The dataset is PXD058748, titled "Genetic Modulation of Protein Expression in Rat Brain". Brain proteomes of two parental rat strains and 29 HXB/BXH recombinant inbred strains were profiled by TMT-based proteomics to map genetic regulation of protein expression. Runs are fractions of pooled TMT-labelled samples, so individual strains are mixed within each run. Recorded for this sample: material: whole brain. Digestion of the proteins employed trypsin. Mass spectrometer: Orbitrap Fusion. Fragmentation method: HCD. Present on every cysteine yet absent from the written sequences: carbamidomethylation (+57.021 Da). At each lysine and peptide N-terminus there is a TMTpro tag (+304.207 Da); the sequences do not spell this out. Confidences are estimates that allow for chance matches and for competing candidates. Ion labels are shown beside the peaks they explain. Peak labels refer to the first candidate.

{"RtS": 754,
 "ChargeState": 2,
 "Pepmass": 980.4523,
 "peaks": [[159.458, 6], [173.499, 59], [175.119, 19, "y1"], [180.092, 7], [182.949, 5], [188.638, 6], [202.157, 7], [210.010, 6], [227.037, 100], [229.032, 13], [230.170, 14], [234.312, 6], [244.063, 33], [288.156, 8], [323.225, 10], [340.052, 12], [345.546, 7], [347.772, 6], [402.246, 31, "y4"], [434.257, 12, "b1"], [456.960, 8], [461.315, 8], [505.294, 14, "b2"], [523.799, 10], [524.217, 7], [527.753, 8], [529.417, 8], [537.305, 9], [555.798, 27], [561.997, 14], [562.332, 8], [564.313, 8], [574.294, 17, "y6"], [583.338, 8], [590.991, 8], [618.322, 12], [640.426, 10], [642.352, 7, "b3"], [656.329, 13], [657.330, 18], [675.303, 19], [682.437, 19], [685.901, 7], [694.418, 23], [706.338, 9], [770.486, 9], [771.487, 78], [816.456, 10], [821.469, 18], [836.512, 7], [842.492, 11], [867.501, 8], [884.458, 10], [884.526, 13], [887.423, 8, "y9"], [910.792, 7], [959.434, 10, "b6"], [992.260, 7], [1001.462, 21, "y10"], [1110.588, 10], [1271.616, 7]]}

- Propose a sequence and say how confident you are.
  * EAHSDDNPSEGDGAVR - near certain